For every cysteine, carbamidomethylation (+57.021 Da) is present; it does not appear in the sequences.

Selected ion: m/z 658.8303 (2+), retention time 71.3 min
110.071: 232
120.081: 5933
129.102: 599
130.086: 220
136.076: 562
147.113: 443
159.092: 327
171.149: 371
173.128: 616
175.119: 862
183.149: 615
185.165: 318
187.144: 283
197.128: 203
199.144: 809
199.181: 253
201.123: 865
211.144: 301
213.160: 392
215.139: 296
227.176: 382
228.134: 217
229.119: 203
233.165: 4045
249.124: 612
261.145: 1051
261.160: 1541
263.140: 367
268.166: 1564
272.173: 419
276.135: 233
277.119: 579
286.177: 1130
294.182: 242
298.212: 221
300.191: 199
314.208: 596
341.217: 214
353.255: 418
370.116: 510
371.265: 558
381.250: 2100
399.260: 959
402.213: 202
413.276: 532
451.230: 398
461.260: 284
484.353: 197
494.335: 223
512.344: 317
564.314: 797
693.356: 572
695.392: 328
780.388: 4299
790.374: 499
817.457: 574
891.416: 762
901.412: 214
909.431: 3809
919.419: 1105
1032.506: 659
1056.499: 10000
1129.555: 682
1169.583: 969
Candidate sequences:
  FLFESELFER - 0.99
Elemental formula: C63H89N13O18
Intensity explained: 58%
Bonds covered: 8 of 9
Neutral mass: 1315.646 Da
Order taken from the database: F8-E9
Peak identities: 175.119 y(1), 451.230 y(3), 564.314 y(4), 693.356 y(5), 780.388 y(6), 909.431 y(7), 1056.499 y(8), 1169.583 y(9), 261.160 b(2), 891.416 y(7)-H2O, 233.165 a(2), 249.124 internal FE-CO, 277.119 internal FE, 120.081 imm. F
Probably co-isolated: VSPLEYADFFK (2+), giving 147.113 y(1), 294.182 y(2), 790.374 y(6), 919.419 y(7), 1032.506 y(8), 1129.555 y(9)

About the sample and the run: For digestion, trypsin was used. Spectra were acquired on Orbitrap Exploris 480.